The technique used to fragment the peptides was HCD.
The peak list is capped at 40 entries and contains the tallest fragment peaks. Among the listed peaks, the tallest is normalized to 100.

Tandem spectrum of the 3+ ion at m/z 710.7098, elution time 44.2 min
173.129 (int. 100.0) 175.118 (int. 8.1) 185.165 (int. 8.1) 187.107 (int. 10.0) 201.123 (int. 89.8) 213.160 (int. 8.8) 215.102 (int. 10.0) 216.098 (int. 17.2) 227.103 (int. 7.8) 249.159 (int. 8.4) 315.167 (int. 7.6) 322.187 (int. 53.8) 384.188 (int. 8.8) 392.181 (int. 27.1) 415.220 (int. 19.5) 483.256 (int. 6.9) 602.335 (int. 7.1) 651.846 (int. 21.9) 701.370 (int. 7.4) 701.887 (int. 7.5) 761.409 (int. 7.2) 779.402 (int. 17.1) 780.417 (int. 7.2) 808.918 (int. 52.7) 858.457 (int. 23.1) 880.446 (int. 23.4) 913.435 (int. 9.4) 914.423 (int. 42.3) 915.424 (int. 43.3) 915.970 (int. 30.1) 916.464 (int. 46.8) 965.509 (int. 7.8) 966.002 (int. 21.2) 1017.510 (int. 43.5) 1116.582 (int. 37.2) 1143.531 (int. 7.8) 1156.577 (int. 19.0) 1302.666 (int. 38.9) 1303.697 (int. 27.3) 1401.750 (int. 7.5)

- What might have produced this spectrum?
  * SLVDVSQVSVVHTLQTDFR (confidence 99%)

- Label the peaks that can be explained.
  173.129 = a2, 175.118 = y1, 185.165 = int LV-28, 187.107 = int VS, 201.123 = b2, 213.160 = int LV, 215.102 = int VD, 216.098 = int SQ, 315.167 = int VSQ, 322.187 = y2, 415.220 = b4, 651.846 = y11(2+), 701.370 = y12(2+), 779.402 = y6, 808.918 = y14(2+), 858.457 = y15(2+), 880.446 = y7, 915.970 = y16(2+), 916.464 = y16(2+) M+1, 965.509 = y17(2+), 1017.510 = y8, 1116.582 = y9, 1302.666 = y11, 1401.750 = y12

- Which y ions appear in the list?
  y1, y2, y6, y7, y8, y9, y11, y12, y14, y15, y16 and y17.

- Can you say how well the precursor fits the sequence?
  The mass error is -1.9 ppm, as the calculated m/z is 710.7112.